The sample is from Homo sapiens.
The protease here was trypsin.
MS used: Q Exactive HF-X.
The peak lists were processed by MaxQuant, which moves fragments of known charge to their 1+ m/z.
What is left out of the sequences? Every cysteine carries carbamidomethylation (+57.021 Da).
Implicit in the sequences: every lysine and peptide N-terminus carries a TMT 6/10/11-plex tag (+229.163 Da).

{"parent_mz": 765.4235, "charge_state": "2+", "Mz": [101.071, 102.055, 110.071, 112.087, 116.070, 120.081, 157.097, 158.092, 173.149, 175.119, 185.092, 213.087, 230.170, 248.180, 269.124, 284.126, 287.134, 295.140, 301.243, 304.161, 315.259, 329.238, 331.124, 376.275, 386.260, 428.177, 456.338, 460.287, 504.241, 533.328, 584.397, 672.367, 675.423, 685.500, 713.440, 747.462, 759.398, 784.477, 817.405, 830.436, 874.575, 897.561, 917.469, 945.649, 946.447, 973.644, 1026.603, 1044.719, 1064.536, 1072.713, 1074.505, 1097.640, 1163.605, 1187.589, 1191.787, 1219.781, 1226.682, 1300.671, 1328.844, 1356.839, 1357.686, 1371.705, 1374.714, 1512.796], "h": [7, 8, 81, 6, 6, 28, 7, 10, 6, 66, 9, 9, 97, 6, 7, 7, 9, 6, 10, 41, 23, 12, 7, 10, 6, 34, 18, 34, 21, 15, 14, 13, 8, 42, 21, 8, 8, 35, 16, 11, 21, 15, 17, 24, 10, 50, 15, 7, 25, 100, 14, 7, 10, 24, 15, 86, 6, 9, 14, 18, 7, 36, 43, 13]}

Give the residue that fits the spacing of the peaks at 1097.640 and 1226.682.
The step is 129.042; glutamate (E) has residue mass 129.043 and matches it.

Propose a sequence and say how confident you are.
LLQEALEAEER [99%]

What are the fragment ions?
[(175.119, "y1"), (304.161, "y2"), (504.241, "y4"), (817.405, "y7"), (946.447, "y8"), (1074.505, "y9"), (1187.589, "y10"), (456.338, "b2"), (584.397, "b3"), (713.440, "b4"), (784.477, "b5"), (897.561, "b6"), (1026.603, "b7"), (1097.640, "b8"), (1226.682, "b9"), (158.092, "y1-NH3"), (287.134, "y2-NH3"), (315.259, "a1"), (101.071, "Imm-Q"), (102.055, "Imm-E"), (112.087, "Imm-R-NH3"), (230.170, "intact tag")]

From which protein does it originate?
PDZ and LIM domain protein 2 (PDLIM2, Q96JY6), residues 244 to 254.

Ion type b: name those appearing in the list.
b2, b3, b4, b5, b6, b7, b8 and b9.